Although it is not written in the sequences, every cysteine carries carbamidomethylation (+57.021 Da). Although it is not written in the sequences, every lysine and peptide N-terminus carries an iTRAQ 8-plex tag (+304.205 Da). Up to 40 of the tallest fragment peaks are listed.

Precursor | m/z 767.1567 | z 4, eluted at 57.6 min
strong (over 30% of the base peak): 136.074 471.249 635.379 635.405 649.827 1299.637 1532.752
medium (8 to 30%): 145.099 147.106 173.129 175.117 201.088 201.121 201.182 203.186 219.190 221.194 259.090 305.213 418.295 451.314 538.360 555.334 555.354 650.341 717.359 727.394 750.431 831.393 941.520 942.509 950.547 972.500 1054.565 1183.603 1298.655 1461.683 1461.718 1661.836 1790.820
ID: IHGDVDLEDYAEEIVLSLDPSK [firm]
Share of listed intensity explained: 68% | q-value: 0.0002 | Protein: DYW domain-containing protein (Ahy_B07g087494, A0A444YCA4) | Protein positions: 448-469 | Neutral mass: 3064.598 Da
Fragment annotation:
m/z 136.074: imm(Y)
m/z 173.129: int LS-CO
m/z 201.088: int AE
m/z 201.121: int LS
m/z 259.090: int EE
m/z 305.213: intact tag
m/z 418.295: b1
m/z 451.314: y1
m/z 471.249: b6 2+
m/z 538.360: y2
m/z 555.354: b2
m/z 635.405: y3
m/z 649.827: b9 2+
m/z 727.394: b4
m/z 750.431: y4
m/z 831.393: b12 2+
m/z 950.547: y6
m/z 1054.565: b7
m/z 1183.603: b8
m/z 1298.655: b9
m/z 1461.718: b10
m/z 1532.752: b11
m/z 1790.820: b13

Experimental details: The sample under study is from Arachis hypogaea. Experimental condition: run type: fraction series; material: shell; extract: high-pH reversed-phase peptide fraction; itraq channels: mixed treatment conditions. Proteins were subjected to digestion with trypsin. Instrument for these spectra: TripleTOF 5600.